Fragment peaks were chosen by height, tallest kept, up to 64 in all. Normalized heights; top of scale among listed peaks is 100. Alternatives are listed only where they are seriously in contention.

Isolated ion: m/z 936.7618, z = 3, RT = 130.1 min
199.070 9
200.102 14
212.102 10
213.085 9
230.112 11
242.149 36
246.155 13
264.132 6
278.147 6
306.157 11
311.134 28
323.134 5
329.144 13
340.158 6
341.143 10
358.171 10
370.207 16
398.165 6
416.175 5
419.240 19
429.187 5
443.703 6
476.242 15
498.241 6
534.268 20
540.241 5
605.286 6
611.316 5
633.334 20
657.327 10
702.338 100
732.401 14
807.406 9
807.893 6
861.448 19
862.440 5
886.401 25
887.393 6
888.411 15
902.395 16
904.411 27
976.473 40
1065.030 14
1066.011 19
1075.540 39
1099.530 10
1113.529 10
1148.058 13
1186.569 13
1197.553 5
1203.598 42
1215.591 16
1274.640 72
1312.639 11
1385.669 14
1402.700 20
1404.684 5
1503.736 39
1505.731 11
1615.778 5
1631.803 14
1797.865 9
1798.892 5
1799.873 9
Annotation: 246.16 (y2 +AR), 476.24 (y4 +TE), 605.29 (y5 +E), 702.34 (y6 +P), 904.41 (y7 +W[Oxidation]), 1215.59 (y10 +PTL), 1312.64 (y11 +P), 1797.87 (y16), 1065.03 (y19++ +PPH), 329.14 (b3 +EAQ), 416.18 (b4 +S), 358.17 (y3-NH3), 230.11 (y4-NH3++), 886.40 (y7-H2O), 887.39 (y7-NH3), 443.70 (y7-H2O++), 1099.53 (y20-H3PO4++), 1148.06 (y21-H3PO4++), 311.13 (b3-H2O), 398.17 (b4-H2O), 611.32 (int. PPTLW[Oxidation])
Leading candidate: EAQSPS[Phospho]PPHPISMGPPTLW[Oxidation]PETEAR (prob. 95%)
PTMs: phosphorylation on S6 and oxidation on W19
Elemental formula: C120H183N32O42PS
Monoisotopic mass: 2807.2626 Da
Error: +0.3 ppm
Matched intensity: 34%

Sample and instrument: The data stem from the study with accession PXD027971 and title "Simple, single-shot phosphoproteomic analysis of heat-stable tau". Organisms in this study: Macaca mulatta and Rattus norvegicus. Experimental condition: material: dorsolateral prefrontal cortex; time: 19.5 years of age; age group: aged, low tau phosphorylation; extract: heat-stable fraction, TiO2 phosphopeptide enrichment. The digest was prepared with trypsin. The measurements were made on Q Exactive.